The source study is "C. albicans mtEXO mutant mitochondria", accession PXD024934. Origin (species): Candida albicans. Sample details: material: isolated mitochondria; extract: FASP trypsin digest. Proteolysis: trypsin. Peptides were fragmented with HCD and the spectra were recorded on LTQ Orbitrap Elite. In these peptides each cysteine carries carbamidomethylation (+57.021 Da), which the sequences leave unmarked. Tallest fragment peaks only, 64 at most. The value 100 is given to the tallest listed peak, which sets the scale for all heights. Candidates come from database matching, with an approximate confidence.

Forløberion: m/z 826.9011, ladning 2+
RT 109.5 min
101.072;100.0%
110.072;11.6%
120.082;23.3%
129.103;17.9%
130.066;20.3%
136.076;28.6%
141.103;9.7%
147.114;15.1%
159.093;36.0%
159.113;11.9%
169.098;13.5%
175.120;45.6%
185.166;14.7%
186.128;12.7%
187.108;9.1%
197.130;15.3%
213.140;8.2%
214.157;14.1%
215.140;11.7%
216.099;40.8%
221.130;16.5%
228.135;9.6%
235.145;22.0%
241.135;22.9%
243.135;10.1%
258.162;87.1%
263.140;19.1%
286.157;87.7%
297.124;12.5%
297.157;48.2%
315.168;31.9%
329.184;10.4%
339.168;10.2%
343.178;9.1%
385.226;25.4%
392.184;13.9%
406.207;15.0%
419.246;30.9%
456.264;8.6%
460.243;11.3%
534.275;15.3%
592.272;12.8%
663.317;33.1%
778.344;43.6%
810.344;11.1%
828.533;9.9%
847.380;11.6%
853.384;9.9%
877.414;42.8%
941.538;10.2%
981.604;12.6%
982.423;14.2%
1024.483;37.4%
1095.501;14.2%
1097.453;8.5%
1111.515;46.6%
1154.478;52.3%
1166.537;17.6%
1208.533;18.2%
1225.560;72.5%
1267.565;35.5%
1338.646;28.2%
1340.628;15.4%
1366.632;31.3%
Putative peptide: VSQLNSFVDEDMLR
Reliability: 0.90
Modifications: none
Chemical formula: C70H113N19O25S
Mass error: +0.0 ppm
Intensity explained: 42%
Protein's organism: Candida albicans
Residues whose order the peaks leave open: V1-S2, M12-L13
Identified fragments:
101.072;100.0% imm(Q)
110.072;11.6% n/a
120.082;23.3% imm(F)
129.103;17.9% n/a
130.066;20.3% n/a
136.076;28.6% n/a
141.103;9.7% n/a
147.114;15.1% n/a
159.093;36.0% n/a
159.113;11.9% a2
169.098;13.5% b2-H2O
175.120;45.6% y1
185.166;14.7% n/a
186.128;12.7% n/a
187.108;9.1% b2
197.130;15.3% n/a
213.140;8.2% n/a
214.157;14.1% n/a
215.140;11.7% n/a
216.099;40.8% n/a
221.130;16.5% n/a
228.135;9.6% n/a
235.145;22.0% n/a
241.135;22.9% n/a
243.135;10.1% n/a
258.162;87.1% n/a
263.140;19.1% n/a
286.157;87.7% n/a
297.124;12.5% n/a
297.157;48.2% b3-H2O
315.168;31.9% b3
329.184;10.4% internal SQL
339.168;10.2% n/a
343.178;9.1% n/a
385.226;25.4% n/a
392.184;13.9% n/a
406.207;15.0% n/a
419.246;30.9% y3
456.264;8.6% n/a
460.243;11.3% n/a
534.275;15.3% y4
592.272;12.8% n/a
663.317;33.1% y5
778.344;43.6% y6
810.344;11.1% n/a
828.533;9.9% n/a
847.380;11.6% n/a
853.384;9.9% n/a
877.414;42.8% y7
941.538;10.2% n/a
981.604;12.6% n/a
982.423;14.2% n/a
1024.483;37.4% y8
1095.501;14.2% n/a
1097.453;8.5% n/a
1111.515;46.6% y9
1154.478;52.3% n/a
1166.537;17.6% n/a
1208.533;18.2% y10-NH3
1225.560;72.5% y10
1267.565;35.5% n/a
1338.646;28.2% y11
1340.628;15.4% n/a
1366.632;31.3% n/a